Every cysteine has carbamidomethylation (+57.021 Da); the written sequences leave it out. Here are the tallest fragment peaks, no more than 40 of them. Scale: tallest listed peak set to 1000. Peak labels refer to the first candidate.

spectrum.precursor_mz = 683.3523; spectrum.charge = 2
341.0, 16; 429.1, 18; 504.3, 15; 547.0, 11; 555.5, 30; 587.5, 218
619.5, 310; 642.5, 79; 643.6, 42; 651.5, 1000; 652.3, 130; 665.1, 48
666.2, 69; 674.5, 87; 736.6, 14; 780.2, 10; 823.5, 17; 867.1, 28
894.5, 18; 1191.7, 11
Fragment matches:
- 504.3: b4
- 651.5: b5 +M(ox)
- 780.2: b6 +E
- 674.5: p-H2O++
- 652.3: b5 isotope
Candidates, best first: {"M(ox)RAEM(ox)ELGLRK": 0.85}
Formula: C55H100N18O18S2 | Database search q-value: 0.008 | Organism: Homo sapiens | Precursor neutral mass: 1364.690 Da | Order not shown by the fragments: M1-E4, L7-K11

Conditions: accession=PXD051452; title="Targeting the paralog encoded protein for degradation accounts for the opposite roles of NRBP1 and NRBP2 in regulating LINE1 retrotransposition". The sample derives from Homo sapiens. Sample conditions: strain: MCF-7; material: cells; extract: immunoprecipitate, in-gel trypsin digest. Cleaved with trypsin. The fragment scans are low resolution (about ±0.5 m/z).